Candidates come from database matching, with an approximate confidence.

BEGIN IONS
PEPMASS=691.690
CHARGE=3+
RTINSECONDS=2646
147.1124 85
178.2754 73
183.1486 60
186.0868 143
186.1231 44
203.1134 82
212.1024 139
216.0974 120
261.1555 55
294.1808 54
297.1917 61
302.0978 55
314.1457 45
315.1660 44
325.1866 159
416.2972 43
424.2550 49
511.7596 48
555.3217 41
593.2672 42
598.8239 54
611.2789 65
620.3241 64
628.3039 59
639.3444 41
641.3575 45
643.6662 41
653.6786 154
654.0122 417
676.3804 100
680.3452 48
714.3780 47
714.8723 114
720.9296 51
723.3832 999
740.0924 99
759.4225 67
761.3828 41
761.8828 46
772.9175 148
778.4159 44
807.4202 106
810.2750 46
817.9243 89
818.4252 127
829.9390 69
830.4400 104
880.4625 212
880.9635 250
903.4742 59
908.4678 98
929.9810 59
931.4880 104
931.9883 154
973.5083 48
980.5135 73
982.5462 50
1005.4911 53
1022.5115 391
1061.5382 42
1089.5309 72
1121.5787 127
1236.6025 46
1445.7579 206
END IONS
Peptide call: GAGQTNVPNLVNTMMELRK
ID confidence: 99%
Next best: nothing close
PTMs: none
Cleavages seen: 12 of 18
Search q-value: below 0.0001
Precursor neutral mass: 2072.048 Da
Order taken from the database: G1-G3, P8-L10, M15-E16, L17-R18
Fragment assignments:
147.1124 → y1
416.2972 → y3
676.3804 → y5
807.4202 → y6
908.4678 → y7
1022.5115 → y8
511.7596 → y8++
1121.5787 → y9
1445.7579 → y12
723.3832 → y12++
772.9175 → y13++
829.9390 → y14++
880.4625 → y15++
186.0868 → b3
314.1457 → b4
628.3039 → b7
1005.4911 → y8-NH3
714.3780 → y12-H2O++
714.8723 → y12-NH3++
611.2789 → b7-NH3
212.1024 → int(PN)
216.0974 → int(TN)
315.1660 → int(TNV)
325.1866 → int(PNL)
424.2550 → int(VPNL)
639.3444 → int(PNLVNT)
830.4400 → y14++ isotope
880.9635 → y15++ isotope

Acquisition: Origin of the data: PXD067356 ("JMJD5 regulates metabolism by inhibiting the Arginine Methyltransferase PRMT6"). Species in the dataset: Homo sapiens and Mus musculus. Sample details: genotype: JMJD5 catalytically dead mutant. Proteins were digested with trypsin. The peptide ions were fragmented by HCD; the mass spectrometer was Orbitrap Fusion Lumos.